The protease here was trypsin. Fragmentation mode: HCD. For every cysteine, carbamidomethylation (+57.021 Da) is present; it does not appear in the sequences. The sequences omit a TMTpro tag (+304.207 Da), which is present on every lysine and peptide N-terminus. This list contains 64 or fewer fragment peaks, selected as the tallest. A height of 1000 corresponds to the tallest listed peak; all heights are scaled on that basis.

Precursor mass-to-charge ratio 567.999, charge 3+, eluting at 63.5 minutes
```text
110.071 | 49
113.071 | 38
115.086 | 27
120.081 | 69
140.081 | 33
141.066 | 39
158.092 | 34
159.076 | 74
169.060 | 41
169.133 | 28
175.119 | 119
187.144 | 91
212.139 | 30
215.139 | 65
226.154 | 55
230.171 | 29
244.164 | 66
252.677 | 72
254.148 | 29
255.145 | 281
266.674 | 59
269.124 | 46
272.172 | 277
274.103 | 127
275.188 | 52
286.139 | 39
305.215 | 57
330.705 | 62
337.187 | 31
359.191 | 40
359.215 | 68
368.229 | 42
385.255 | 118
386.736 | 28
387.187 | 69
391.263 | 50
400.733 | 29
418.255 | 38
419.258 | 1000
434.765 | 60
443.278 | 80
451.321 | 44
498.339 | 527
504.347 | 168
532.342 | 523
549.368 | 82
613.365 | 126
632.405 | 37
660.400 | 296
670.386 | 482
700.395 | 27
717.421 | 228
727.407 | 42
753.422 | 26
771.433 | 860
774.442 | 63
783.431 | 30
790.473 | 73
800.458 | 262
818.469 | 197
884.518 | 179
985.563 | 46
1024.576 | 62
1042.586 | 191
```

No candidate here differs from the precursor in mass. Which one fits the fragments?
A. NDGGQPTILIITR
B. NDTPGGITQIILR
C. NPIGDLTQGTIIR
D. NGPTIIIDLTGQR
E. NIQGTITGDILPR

E - NIQGTITGDILPR. Counting the matched b and y ions gives 2 for A, 2 for B, 2 for C, 2 for D and 15 for E.

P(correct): 99%
Matched peaks: 141.066 -> internal-GT-18 | 158.092 -> y1-17 | 159.076 -> internal-GT | 175.119 -> y1 | 187.144 -> internal-TI-28 | 215.139 -> internal-TI | 255.145 -> y2-17 | 272.172 -> y2 | 274.103 -> internal-TGD | 286.139 -> internal-GDI | 305.215 -> cleaved tag | 368.229 -> y3-17 | 385.255 -> y3 | 387.187 -> internal-ITGD | 391.263 -> a1 | 419.258 -> b1 | 498.339 -> y4 | 504.347 -> a2 | 532.342 -> b2 | 613.365 -> y5 | 632.405 -> a3 | 660.400 -> b3 | 670.386 -> y6 | 700.395 -> b4-17 | 717.421 -> b4 | 753.422 -> y7-18 | 771.433 -> y7 | 790.473 -> a5 | 800.458 -> b5-18 | 818.469 -> b5 | 884.518 -> y8 | 985.563 -> y9 | 1024.576 -> y10-18 | 1042.586 -> y10